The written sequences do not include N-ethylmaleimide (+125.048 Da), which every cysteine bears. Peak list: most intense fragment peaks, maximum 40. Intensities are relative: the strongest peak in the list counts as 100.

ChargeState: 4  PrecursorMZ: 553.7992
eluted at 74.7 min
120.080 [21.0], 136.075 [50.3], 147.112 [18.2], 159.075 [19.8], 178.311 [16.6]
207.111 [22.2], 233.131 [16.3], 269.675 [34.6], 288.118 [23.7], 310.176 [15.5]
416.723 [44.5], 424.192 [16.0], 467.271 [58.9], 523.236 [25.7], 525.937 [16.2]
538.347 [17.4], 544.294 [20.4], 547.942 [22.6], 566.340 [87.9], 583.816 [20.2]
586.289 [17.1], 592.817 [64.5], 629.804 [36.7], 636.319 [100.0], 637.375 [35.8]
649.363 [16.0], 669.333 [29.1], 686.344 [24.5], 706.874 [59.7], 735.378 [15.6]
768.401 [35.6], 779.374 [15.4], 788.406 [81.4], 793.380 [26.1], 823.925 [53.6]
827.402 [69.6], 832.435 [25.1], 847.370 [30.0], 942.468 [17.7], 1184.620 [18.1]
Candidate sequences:
1. VRPGGVAYDLPHGLLEDIYK, probability 0.90
Modified residues: none
Mass error: -0.5 ppm
Cleavages seen: 9 of 19
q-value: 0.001
Precursor neutral mass: 2211.168 Da
Order not fixed by the main ion series: V1-G5, H12-I18
Peaks accounted for:
b(2)-NH3 2+: 120.080
Y immonium: 136.075
y(1): 147.112
y(2): 310.176
b(5): 467.271
y(13) 3+: 525.937
a(6): 538.347
y(9) 2+: 544.294
b(6): 566.340
y(10)-H2O 2+: 583.816
y(10) 2+: 592.817
b(7): 637.375
y(11) 2+: 649.363
y(12) 2+: 706.874
y(13) 2+: 788.406
y(14) 2+: 823.925
y(10): 1184.620

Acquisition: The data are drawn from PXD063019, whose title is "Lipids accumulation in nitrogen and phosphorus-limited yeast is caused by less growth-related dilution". Species listed for the study: Yarrowia lipolytica and Rhodotorula toruloides. The sample: strain: IFO0880; material: cells; method: label-free data-dependent acquisition, Orbitrap Fusion Lumos. Protease for the digest: trypsin. Peptide fragmentation: HCD.